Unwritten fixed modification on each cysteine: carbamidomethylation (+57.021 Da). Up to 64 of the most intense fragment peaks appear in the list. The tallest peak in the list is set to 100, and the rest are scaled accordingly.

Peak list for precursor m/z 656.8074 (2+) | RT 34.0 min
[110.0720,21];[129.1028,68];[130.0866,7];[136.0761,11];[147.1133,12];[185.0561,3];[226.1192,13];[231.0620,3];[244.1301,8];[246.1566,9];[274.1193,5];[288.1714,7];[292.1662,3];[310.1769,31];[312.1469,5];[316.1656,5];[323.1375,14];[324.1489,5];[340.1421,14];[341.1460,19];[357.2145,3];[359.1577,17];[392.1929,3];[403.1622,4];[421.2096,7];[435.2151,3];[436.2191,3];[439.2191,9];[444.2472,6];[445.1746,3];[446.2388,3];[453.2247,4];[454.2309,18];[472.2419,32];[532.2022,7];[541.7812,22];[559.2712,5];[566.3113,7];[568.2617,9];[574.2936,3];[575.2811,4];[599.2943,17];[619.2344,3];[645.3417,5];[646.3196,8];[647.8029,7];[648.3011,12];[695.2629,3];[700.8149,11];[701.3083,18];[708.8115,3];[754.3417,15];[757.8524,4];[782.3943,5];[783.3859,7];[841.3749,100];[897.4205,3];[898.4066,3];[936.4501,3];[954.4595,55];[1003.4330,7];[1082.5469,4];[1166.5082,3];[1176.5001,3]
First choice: DDKISWEEYK
ID confidence: very high
Other candidates: none
Elemental formula: C59H85N13O21; Precursor error: +1.5 ppm; Explained intensity: 72%
Peak labels: 129.1028 y_1-H2O, 130.0866 y_1-NH3, 136.0761 Y immonium, 147.1133 y_1, 231.0620 b_2, 244.1301 internal-DK, 274.1193 internal-SW, 292.1662 y_2-H2O, 310.1769 y_2, 341.1460 b_3-H2O, 357.2145 internal-DKI, 359.1577 b_3, 403.1622 internal-SWE, 421.2096 y_3-H2O, 439.2191 y_3, 444.2472 a_4, 445.1746 internal-WEE, 454.2309 b_4-H2O, 472.2419 b_4, 532.2022 internal-SWEE, 541.7812 y_8++, 559.2712 b_5, 568.2617 y_4, 599.2943 y_9++, 647.8029 prec-H2O++, 648.3011 prec-NH3++, 754.3417 y_5, 841.3749 y_6, 936.4501 y_7-H2O, 954.4595 y_7, 1003.4330 b_8, 1082.5469 y_8, 1166.5082 b_9

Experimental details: In terms of species, the sample is from Homo sapiens. Protein digestion was performed with trypsin. Fragmentation was done with HCD.